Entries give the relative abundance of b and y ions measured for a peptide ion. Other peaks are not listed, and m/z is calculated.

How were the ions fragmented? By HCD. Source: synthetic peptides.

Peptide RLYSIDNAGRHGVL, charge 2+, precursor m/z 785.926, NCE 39
{132.102, 45} = y1
{270.192, 60} = b2
{425.251, 305} = y4
{573.804, 285} = b10^2
{633.372, 159} = b5
{638.373, 84} = y6
{670.845, 131} = b12^2
{709.410, 171} = y7
{748.399, 1000} = b6
{823.453, 764} = y8
{862.442, 200} = b7
{938.480, 195} = y9
{990.500, 273} = b9
{1051.564, 97} = y10
{1138.596, 212} = y11
{1146.601, 89} = b10
{1301.660, 233} = y12
{1414.744, 171} = y13

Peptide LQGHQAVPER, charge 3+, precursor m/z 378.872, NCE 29
{175.119, 219} = y1
{201.111, 116} = y3^2
{242.150, 56} = b2
{282.648, 54} = b5^2
{304.162, 149} = y2
{318.167, 59} = b6^2
{350.193, 20} = y6^2
{401.214, 1000} = y3
{418.722, 187} = y7^2
{436.230, 56} = b4
{447.233, 252} = y8^2
{500.283, 171} = y4
{511.262, 171} = y9^2
{564.289, 21} = b5
{571.320, 301} = y5
{635.326, 127} = b6
{699.378, 318} = y6
{836.437, 27} = y7

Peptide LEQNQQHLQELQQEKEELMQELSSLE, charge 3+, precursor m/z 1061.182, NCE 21
{148.060, 216} = y1
{243.134, 96} = b2
{261.145, 878} = y2
{348.177, 359} = y3
{371.193, 87} = b3
{435.209, 750} = y4
{548.293, 374} = y5
{624.802, 81} = b10^2
{677.335, 346} = y6
{681.344, 136} = b11^2
{745.373, 138} = b12^2
{805.394, 496} = y7
{809.403, 166} = b13^2
{873.924, 160} = b14^2
{936.434, 305} = y8
{937.971, 124} = b15^2
{967.475, 41} = y16^2
{991.496, 117} = b8
{1002.493, 157} = b16^2
{1049.518, 444} = y9
{1067.014, 437} = b17^2
{1119.554, 106} = b9
{1123.556, 872} = b18^2
{1178.561, 49} = y10
{1189.076, 1000} = b19^2
{1248.597, 71} = b10
{1253.106, 773} = b20^2
{1317.627, 790} = b21^2
{1361.681, 107} = b11
{1374.169, 933} = b22^2
{1417.685, 523} = b23^2
{1461.201, 283} = b24^2
{1489.739, 57} = b12